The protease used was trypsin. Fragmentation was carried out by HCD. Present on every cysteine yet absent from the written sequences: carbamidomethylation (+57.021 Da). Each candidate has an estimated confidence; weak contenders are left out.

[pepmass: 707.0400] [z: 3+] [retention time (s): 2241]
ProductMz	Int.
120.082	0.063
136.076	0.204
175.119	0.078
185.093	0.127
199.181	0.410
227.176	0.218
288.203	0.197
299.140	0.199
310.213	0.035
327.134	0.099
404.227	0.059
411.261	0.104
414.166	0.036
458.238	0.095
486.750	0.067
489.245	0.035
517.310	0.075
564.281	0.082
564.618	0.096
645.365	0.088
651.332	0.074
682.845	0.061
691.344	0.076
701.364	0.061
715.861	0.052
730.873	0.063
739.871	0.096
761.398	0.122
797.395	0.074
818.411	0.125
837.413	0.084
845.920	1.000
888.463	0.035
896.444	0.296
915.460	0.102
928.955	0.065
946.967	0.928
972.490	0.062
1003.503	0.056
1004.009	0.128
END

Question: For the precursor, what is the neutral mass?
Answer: 2118.098 Da, i.e. (m/z − 1.00728) × 3.

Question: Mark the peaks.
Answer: 136.076 imm(Y); 175.119 y_1; 199.181 a_2; 227.176 b_2; 310.213 b_3-H2O; 404.227 y_4; 411.261 b_4-H2O; 517.310 y_5; 564.281 y_10-H2O^2+; 645.365 y_6; 701.364 precursor-NH3^3+; 715.861 y_12^2+; 797.395 y_13^2+; 837.413 y_14-NH3^2+; 845.920 y_14^2+; 888.463 y_8; 896.444 y_15^2+; 946.967 y_16^2+; 1003.503 y_17^2+; 1004.009 y_17^2+ 13C

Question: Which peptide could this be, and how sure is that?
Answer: LLTTPYERQEGWQLAASR
How sure: firm, 99%
Alternative assignments: none

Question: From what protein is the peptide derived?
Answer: Decapping and exoribonuclease protein (DXO, O77932), residues 138 to 155.

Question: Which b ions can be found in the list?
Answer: b2.